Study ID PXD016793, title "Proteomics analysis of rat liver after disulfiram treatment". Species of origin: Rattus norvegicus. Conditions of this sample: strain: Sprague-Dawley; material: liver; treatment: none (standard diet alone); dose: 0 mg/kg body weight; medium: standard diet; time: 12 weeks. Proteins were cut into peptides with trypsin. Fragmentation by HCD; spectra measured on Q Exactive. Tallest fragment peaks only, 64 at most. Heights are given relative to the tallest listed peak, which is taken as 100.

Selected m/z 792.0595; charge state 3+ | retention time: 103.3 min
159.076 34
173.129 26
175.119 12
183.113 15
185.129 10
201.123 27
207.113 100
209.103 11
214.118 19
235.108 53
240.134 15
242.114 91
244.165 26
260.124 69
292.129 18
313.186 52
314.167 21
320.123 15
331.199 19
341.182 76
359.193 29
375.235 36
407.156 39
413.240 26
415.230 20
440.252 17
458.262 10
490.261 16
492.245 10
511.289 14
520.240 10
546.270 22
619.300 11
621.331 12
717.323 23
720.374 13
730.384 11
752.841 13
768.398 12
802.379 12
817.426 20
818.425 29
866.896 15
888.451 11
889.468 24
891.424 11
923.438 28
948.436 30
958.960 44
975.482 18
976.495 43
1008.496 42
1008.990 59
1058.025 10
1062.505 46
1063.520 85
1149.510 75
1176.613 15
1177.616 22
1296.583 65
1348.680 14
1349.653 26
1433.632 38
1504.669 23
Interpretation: TGTVVALEVAHFSNGGNTEDLSR, probability 99%
Modifications: none
Molecular formula: C100H160N30O37
Calculated mass: 2373.1561 Da
Precursor error: +0.3 ppm
Explained intensity: 64%
Protein: Xanthine dehydrogenase/oxidase (Xdh, P22985)
Residues: 853-875
Residues the ladder does not order: T1-G2, S13-N14, G16-T18, L21-S22
Peak assignments: b2+ at 159.076; int TV-CO at 173.129; y1+ at 175.119; int TV-H2O at 183.113; int AL at 185.129; int TV at 201.123; int FS-CO at 207.113; int AH at 209.103; int FS at 235.108; b3-H2O+ at 242.114; b3+ at 260.124; a4+ at 331.199; b4-H2O+ at 341.182; b4+ at 359.193; y3+ at 375.235; int VALE at 413.240; b5-H2O+ at 440.252; b5+ at 458.262; y4+ at 490.261; b6-H2O+ at 511.289; y5+ at 619.300; y13++ at 717.323; y14++ at 752.841; y15++ at 802.379; y16++ at 866.896; y8+ at 891.424; y17++ at 923.438; y9+ at 948.436; y18++ at 958.960; y19++ at 1008.496; y19++ isotope at 1008.990; y20++ at 1058.025; y11+ at 1149.510; y12+ at 1296.583; y13+ at 1433.632; y14+ at 1504.669